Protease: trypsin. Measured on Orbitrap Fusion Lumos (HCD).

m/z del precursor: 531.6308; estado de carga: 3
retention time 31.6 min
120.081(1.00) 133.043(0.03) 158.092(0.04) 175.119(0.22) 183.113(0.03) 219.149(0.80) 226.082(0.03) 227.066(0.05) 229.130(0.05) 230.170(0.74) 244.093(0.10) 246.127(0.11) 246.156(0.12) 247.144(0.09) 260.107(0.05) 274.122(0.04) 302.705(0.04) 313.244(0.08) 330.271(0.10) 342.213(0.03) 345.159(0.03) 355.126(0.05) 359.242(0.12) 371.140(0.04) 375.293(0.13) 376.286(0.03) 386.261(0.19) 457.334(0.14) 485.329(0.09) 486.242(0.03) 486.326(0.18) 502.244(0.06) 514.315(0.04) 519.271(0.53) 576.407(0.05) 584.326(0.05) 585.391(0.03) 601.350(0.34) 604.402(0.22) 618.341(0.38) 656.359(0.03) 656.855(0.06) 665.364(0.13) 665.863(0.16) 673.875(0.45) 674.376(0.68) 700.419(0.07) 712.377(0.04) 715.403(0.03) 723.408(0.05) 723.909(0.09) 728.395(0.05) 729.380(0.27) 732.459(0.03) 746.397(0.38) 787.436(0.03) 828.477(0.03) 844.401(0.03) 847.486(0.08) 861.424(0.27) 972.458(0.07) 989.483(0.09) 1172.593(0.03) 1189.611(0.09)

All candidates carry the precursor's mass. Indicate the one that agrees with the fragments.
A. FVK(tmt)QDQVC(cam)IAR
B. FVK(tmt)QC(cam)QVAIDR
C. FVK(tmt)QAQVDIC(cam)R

FVK(tmt)QDQVC(cam)IAR, choice A. Per candidate, the matched b and y ions number 15 for A, 9 for B and 9 for C.

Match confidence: 0.99
What each peak is: 175.119 y1, 246.156 y2, 359.242 y3, 519.271 y4, 618.341 y5, 746.397 y6, 861.424 y7, 989.483 y8, 673.875 y9^2, 723.408 y10^2, 247.144 b2, 604.402 b3, 302.705 b3^2, 732.459 b4, 847.486 b5, 158.092 y1-NH3, 342.213 y3-NH3, 502.244 y4-NH3, 844.401 y7-NH3, 972.458 y8-NH3, 486.242 y8-H2O^2, 665.364 b9-H2O^2, 219.149 a2, 576.407 a3, 244.093 internal QD, 246.127 internal C(cam)I-CO, 260.107 internal VC(cam), 274.122 internal C(cam)I, 345.159 internal C(cam)IA, 457.334 internal VK(tmt), 486.326 internal K(tmt)Q, 585.391 internal VK(tmt)Q, 601.350 internal K(tmt)QD, 700.419 internal VK(tmt)QD, 120.081 immonium F, 133.043 immonium C(cam), 230.170 cleaved tag, 665.863 b9-H2O^2 13C, 674.376 y9^2 13C